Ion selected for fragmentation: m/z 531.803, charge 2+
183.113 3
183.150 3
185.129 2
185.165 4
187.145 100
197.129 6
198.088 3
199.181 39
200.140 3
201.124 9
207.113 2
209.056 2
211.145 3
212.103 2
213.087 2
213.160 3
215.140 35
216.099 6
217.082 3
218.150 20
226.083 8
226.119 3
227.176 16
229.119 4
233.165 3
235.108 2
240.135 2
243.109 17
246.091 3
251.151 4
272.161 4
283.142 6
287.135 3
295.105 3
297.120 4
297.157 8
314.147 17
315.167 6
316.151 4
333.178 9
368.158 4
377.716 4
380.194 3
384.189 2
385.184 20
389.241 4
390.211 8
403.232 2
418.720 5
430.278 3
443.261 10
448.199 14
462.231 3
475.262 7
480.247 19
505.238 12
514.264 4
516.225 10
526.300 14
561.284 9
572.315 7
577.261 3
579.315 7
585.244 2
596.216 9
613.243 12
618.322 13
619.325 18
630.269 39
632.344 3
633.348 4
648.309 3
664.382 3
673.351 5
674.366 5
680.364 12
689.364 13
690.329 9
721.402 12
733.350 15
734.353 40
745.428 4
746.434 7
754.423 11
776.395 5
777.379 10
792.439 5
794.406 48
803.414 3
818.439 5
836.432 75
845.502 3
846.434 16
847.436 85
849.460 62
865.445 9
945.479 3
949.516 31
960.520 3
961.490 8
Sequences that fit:
* ILFYHLEK, probable
Monoisotopic mass: 1061.5910 Da; Share of listed intensity explained: 18%; Protein: Protein transport protein SEC31 (SEC31, P38968)
Peak labels: 199.181: a2, 227.176: b2, 389.241: y3, 418.720: y6 2+, 475.262: y7 2+, 526.300: y4, 674.366: b5, 689.364: y5, 836.432: y6, 949.516: y7

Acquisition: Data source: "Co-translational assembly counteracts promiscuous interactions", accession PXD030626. The biological material was derived from Saccharomyces cerevisiae. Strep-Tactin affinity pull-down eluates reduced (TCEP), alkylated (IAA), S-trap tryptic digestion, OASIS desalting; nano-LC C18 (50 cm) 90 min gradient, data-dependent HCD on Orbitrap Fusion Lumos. Recorded for this sample: material: affinity pull-down eluate. Protein cleavage by trypsin. The instrument was Orbitrap Fusion Lumos. The software merged each recognised isotope cluster into one peak at charge 1.